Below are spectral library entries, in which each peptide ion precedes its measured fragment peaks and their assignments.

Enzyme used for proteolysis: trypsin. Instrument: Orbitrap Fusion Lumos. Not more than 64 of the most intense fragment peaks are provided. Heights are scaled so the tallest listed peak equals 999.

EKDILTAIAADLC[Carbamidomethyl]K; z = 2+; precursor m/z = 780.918
129.102 615 y1-H2O
130.086 46 y1-NH3
133.043 60 imm(C(cam))
147.113 88 y1
201.123 84 internal DI-CO
222.123 117
229.118 99 internal DI
240.134 589 b2-H2O
258.108 72 internal AAD
258.144 200 b2
268.165 54 internal LTA-H2O
272.126 104
274.122 69 internal LC[Carbamidomethyl]
286.175 66 internal LTA
289.132 72 y2-H2O
307.143 562 y2
337.150 113
342.199 97 internal DIL
353.218 70
355.161 439 b3-H2O
357.213 125 internal KDI
371.186 118
373.171 567 b3
385.208 192
399.259 69 internal ILTA
420.227 409 y3
428.251 48
440.249 198
442.230 75
458.260 141 a4
468.244 346 b4-H2O
470.297 87 internal KDIL
486.255 217 b4
496.274 126
498.291 56
514.287 62
525.265 58
535.252 295 y4
543.277 137
553.333 171
569.292 44
571.345 99 a5
581.327 105 b5-H2O
599.339 85 b5
606.290 361 y5
627.369 63
638.350 77
656.360 128
677.327 610 y6
753.412 77 b7-H2O
769.448 69
771.423 65 b7
790.412 391 y7
861.448 480 y8
884.496 64
962.495 999 y9
1057.566 51 y10-H2O
1075.580 713 y10
1141.610 51 b11
1188.664 175 y11
1303.690 310 y12
1431.784 53 y13
1542.813 83
1560.833 75 p
Certainty: 99%